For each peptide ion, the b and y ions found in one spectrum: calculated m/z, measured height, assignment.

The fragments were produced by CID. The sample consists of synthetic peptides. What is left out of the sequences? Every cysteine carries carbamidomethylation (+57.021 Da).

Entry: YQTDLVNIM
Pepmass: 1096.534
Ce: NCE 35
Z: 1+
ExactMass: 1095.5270
[393.177,1%] b3
[508.204,5%] b4
[589.338,2%] y5
[621.288,6%] b5
[720.356,21%] b6
[805.412,3%] y7
[834.399,13%] b7
[947.483,100%] b8
//

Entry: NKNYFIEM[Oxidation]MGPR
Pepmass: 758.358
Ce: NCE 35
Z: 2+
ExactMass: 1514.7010
[243.145,18%] b2
[272.172,10%] y2
[329.193,9%] y3
[357.188,16%] b3
[425.202,5%] y7++
[455.227,2%] b7++
[460.234,10%] y4
[498.736,7%] y8++
[520.251,26%] b4
[580.267,2%] y9++
[594.265,3%] b9++
[607.269,35%] y5
[622.776,2%] b10++
[637.289,5%] y10++
[667.320,22%] b5
[671.302,2%] b11++
[701.336,35%] y11++
[736.312,99%] y6
[780.404,13%] b6
[849.396,54%] y7
[909.446,19%] b7
[996.464,90%] y8
[1056.482,7%] b8
[1159.527,68%] y9
[1187.522,13%] b9
[1244.544,8%] b10
[1273.570,100%] y10
[1341.597,1%] b11
//

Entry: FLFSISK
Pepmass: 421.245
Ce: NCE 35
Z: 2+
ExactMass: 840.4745
[234.145,10%] y2
[261.160,45%] b2
[347.229,1%] y3
[408.228,3%] b3
[434.261,9%] y4
[581.329,100%] y5
[694.413,6%] y6
[695.376,3%] b6
//

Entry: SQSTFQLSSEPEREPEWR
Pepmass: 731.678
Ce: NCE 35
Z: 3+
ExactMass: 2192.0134
[216.098,3%] b2
[303.130,1%] b3
[361.198,3%] y2
[549.770,8%] y8++
[551.246,2%] b5
[587.294,2%] y4
[614.291,4%] y9++
[657.807,6%] y10++
[701.323,12%] y11++
[716.336,1%] y5
[757.865,11%] y12++
[792.389,1%] b7
[821.895,12%] y13++
[852.397,3%] b15++
[895.429,17%] y14++
[916.919,1%] b16++
[945.953,27%] y15++
[989.469,100%] y16++
[1095.495,1%] b10
//

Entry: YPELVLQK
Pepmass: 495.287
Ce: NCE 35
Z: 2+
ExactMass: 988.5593
[147.113,3%] y1
[244.166,1%] y4++
[261.123,12%] b2
[275.171,2%] y2
[365.229,4%] y6++
[388.255,12%] y3
[390.166,9%] b3
[413.755,100%] y7++
[487.324,83%] y4
[503.250,3%] b4
[600.408,13%] y5
[602.318,7%] b5
[715.403,4%] b6
[729.451,43%] y6
[826.503,22%] y7
[843.461,11%] b7
//

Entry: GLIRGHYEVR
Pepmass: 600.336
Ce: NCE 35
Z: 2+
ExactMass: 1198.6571
[175.119,5%] y1
[274.187,69%] y2
[284.197,1%] b3
[399.224,4%] b7++
[403.230,2%] y3
[440.298,9%] b4
[458.741,1%] y7++
[463.746,18%] b8++
[497.319,2%] b5
[513.280,11%] b9++
[515.283,4%] y8++
[566.293,4%] y4
[571.825,4%] y9++
[634.378,6%] b6
[703.352,5%] y5
[760.374,19%] y6
[797.442,8%] b7
[926.484,100%] b8
[1025.553,16%] b9
//

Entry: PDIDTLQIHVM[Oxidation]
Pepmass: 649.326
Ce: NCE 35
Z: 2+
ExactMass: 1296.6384
[213.087,56%] b2
[265.122,20%] y2
[326.171,33%] b3
[402.181,73%] y3
[429.231,4%] y7++
[441.198,98%] b4
[486.745,2%] y8++
[515.265,100%] y4
[517.269,40%] b9++
[542.246,22%] b5
[543.287,11%] y9++
[566.803,36%] b10++
[600.800,4%] y10++
[643.323,7%] y5
[655.330,7%] b6
[756.407,69%] y6
[783.388,36%] b7
[857.455,93%] y7
[896.472,27%] b8
[972.482,89%] y8
[1033.531,13%] b9
[1085.566,49%] y9
[1132.600,16%] b10
[1200.593,13%] y10
//

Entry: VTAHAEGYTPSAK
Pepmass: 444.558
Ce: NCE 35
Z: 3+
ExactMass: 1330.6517
[201.123,19%] b2
[252.145,4%] y5++
[305.182,5%] y3
[333.664,2%] b7++
[402.235,36%] y4
[409.219,3%] b4
[415.196,5%] b8++
[426.709,2%] y8++
[462.227,1%] y9++
[465.719,9%] b9++
[480.257,1%] b5
[503.282,15%] y5
[530.757,4%] y10++
[557.762,7%] b11++
[566.275,100%] y11++
[609.299,7%] b6
[616.799,100%] y12++
[666.321,6%] b7
[723.367,9%] y7
[829.384,5%] b8
[923.447,2%] y9
[930.432,2%] b9
//

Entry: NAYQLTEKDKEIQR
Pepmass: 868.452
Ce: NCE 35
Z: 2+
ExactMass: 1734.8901
[303.178,4%] y2
[349.151,14%] b3
[416.262,20%] y3
[477.209,6%] b4
[545.304,18%] y4
[573.809,4%] y9++
[590.293,9%] b5
[630.351,6%] y10++
[673.399,100%] y5
[691.341,7%] b6
[694.381,13%] y11++
[775.912,66%] y12++
[781.396,2%] b13++
[788.426,41%] y6
[811.431,16%] y13++
[820.384,5%] b7
[916.521,49%] y7
[948.479,2%] b8
[1045.564,40%] y8
[1063.505,43%] b9
[1146.611,74%] y9
[1191.600,9%] b10
[1259.695,38%] y10
[1320.643,8%] b11
[1387.754,13%] y11
[1433.727,5%] b12
[1550.817,3%] y12
[1561.786,6%] b13
//